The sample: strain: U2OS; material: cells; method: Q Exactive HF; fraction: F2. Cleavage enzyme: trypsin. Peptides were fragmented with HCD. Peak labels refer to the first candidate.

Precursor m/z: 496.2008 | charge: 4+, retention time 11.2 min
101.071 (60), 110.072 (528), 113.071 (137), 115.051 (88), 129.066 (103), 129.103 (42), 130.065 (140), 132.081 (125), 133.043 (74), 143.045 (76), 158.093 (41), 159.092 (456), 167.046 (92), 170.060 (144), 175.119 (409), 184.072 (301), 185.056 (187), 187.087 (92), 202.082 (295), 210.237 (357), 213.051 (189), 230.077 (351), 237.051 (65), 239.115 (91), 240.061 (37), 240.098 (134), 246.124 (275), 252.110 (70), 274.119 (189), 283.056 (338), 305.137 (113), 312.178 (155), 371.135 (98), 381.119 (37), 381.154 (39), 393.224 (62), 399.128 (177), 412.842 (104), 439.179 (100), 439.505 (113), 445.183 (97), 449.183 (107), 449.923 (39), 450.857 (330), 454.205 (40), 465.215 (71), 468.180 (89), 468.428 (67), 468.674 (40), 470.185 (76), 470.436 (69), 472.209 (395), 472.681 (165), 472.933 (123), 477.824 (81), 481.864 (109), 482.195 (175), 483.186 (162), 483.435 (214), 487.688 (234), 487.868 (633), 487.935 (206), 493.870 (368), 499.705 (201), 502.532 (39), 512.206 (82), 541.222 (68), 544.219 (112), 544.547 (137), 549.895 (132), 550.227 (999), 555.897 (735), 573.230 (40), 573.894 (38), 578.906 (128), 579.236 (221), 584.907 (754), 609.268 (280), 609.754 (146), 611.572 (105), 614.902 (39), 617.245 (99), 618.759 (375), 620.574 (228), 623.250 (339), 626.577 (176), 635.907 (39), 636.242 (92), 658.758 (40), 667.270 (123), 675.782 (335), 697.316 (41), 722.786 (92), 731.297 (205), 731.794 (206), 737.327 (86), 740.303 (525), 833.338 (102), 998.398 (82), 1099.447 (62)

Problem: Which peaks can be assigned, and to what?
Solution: y1+ +R = 175.119 | y2+ +H = 312.178 | y3+ +C[+57.0215] = 472.209 | y4+ +H = 609.268 | y4++ = 305.137 | y5+ +Q = 737.327 | y6++ +C[+57.0215] = 449.183 | y7+ +T = 998.398 | y7++ = 499.705 | y8+ +T = 1099.447 | y8++ = 550.227 | y9++ +H = 618.759 | y9+++ = 412.842 | y10++ +N = 675.782 | y10+++ = 450.857 | y11++ +E = 740.303 | y11+++ = 493.870 | y12++ +W = 833.338 | y12+++ = 555.897 | y13+++ +S = 584.907 | y14+++ +D = 623.250 | b2+ +ND = 230.077 | y1-NH3+ = 158.093 | y8-H2O++ = 541.222 | y9-H2O++ = 609.754 | y10-NH3++ = 667.270 | y11-H2O++ = 731.297 | y11-NH3++ = 731.794 | b2-NH3+ = 213.051 | a2+ = 202.082 | int. HT = 239.115 | int. SW-CO = 246.124 | int. NH = 252.110 | int. SW = 274.119 | int. ENH = 381.154 | int. NHTT = 454.205 | immonium Q = 101.071 | immonium H = 110.072 | immonium C(cam) = 133.043 | immonium W = 159.092

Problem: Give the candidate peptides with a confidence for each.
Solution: NDSWENHTTC[+57.0215]QHC[+57.0215]HR
ID confidence: almost certain
Other candidates: n/a